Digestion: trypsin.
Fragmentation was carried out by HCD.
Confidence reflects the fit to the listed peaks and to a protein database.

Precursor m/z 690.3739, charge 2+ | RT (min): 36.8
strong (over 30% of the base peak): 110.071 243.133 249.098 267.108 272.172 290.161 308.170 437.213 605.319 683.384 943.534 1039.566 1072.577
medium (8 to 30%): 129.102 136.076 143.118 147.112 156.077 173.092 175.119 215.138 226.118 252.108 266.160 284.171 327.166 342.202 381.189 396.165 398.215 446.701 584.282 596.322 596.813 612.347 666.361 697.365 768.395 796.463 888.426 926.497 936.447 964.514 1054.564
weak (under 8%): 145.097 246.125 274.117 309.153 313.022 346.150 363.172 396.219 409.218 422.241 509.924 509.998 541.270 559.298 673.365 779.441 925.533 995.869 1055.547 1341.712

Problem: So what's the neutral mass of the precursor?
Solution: Mass (neutral) 1378.733 Da, computed as (m/z − 1.00728) × 2.

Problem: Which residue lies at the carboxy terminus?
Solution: Lysine, symbol K.

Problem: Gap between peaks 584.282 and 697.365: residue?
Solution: Here the gap is 113.083, a match for leucine or isoleucine (L/I) with its residue mass of 113.084.

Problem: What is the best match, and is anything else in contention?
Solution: AVHEFLATLNHK
Certainty: 99%

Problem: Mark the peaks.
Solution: y1 at 147.112 | y2 at 284.171 | y3 at 398.215 | y5 at 612.347 | y6 at 683.384 | y7 at 796.463 | y8 at 943.534 | y9 at 1072.577 | y10(2+) at 605.319 | b3 at 308.170 | b4 at 437.213 | b5 at 584.282 | b6 at 697.365 | b7 at 768.395 | y1-H2O at 129.102 | y2-H2O at 266.160 | y3-NH3 at 381.189 | y6-NH3 at 666.361 | y7-NH3 at 779.441 | y8-H2O at 925.533 | y8-NH3 at 926.497 | y9-H2O at 1054.564 | y9-NH3 at 1055.547 | y10-H2O(2+) at 596.322 | y10-NH3(2+) at 596.813 | b3-H2O at 290.161 | b9-H2O at 964.514 | a2 at 143.118 | a4 at 409.218 | int. AT-CO at 145.097 | int. AT at 173.092 | int. TL at 215.138 | int. HE-H2O at 249.098 | int. NH at 252.108 | int. HE at 267.108 | Imm-H at 110.071

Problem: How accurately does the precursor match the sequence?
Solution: Taking 690.3751 as the calculated m/z, the error equals -1.8 ppm.